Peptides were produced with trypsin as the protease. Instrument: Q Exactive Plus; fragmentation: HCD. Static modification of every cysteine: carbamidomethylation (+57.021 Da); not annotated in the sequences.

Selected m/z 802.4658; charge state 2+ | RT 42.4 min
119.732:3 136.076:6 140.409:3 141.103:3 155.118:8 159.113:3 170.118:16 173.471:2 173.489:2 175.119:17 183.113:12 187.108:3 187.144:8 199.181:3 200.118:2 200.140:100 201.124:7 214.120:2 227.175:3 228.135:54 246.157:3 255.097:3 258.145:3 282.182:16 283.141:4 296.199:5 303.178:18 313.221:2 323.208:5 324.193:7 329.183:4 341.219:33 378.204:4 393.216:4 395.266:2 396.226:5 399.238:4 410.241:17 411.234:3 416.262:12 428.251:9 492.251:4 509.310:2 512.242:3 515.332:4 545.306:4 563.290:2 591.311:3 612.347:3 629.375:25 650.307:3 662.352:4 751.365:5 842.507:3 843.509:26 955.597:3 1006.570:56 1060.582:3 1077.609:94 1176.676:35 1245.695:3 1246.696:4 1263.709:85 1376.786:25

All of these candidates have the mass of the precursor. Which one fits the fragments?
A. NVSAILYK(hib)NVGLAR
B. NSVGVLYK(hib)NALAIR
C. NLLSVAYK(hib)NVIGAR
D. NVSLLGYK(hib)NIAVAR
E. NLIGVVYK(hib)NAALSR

Answer: C, NLLSVAYK(hib)NVIGAR. How many b and y ions does each candidate match? 10 for A, 2 for B, 16 for C, 5 for D and 5 for E.

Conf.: 0.90
What each peak is: immonium Y at 136.076, internal SV-CO at 159.113, y1 at 175.119, internal LS-H2O at 183.113, internal SV at 187.108, internal LL-CO at 199.181, a2 at 200.140, internal LS at 201.124, internal NV at 214.120, internal LL at 227.175, b2 at 228.135, y2 at 246.157, internal SVA at 258.145, y3 at 303.178, a3 at 313.221, b3-H2O at 323.208, b3-NH3 at 324.193, internal K(hib)N at 329.183, b3 at 341.219, internal YK(hib) at 378.204, y4-NH3 at 399.238, b4-H2O at 410.241, y4 at 416.262, b4 at 428.251, b5-H2O at 509.310, y5 at 515.332, b9++ at 545.306, internal YK(hib)NV at 591.311, y6-NH3 at 612.347, y6 at 629.375, y7 at 843.509, y8 at 1006.570, y9-NH3 at 1060.582, y9 at 1077.609, y10 at 1176.676, y11-H2O at 1245.695, y11-H2O isotope at 1246.696, y11 at 1263.709, y12 at 1376.786